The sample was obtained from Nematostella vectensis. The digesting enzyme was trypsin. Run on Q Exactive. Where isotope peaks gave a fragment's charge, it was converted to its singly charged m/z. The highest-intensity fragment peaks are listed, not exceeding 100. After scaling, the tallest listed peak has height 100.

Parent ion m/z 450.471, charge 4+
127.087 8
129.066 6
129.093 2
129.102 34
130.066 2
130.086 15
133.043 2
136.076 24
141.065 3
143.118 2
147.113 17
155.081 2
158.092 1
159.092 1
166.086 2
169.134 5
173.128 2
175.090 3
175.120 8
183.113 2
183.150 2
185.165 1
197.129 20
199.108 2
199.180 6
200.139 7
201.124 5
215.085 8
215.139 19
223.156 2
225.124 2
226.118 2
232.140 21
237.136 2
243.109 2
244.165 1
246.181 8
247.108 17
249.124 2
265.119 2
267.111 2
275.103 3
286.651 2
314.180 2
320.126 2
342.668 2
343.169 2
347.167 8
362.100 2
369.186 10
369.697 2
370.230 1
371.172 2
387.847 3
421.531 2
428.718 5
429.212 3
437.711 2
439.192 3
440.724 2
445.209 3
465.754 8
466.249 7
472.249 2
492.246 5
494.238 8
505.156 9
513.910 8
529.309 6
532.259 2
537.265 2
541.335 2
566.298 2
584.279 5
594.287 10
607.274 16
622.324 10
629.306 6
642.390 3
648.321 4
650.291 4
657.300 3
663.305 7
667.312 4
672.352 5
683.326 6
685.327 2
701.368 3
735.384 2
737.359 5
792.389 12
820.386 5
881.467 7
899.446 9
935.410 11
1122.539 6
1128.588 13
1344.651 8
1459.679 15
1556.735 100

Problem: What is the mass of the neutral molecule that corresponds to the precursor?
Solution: From (m/z − 1.00728) × 4 we get 1797.855 Da.

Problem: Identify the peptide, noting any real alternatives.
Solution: ELPDRWQHDKFDGR
P(correct): 99%

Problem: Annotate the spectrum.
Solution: y(1)-NH3 = 158.092; imm(W) = 159.092; y(1) = 175.120; a(2) = 215.139; b(2)-H2O = 225.124; y(2) = 232.140; FDG internal = 320.126; y(3) = 347.167; y(6)^2+ = 369.186; y(7)^2+ = 437.711; y(4) = 494.238; b(5)-NH3 = 594.287; y(5) = 622.324; PDRWQ internal = 683.326; y(6) = 737.359; PDRWQH internal = 820.386; y(10) = 1344.651; y(11) = 1459.679; y(12) = 1556.735

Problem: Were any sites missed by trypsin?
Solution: The enzyme failed to cut after R5 and K10, giving a count of 2.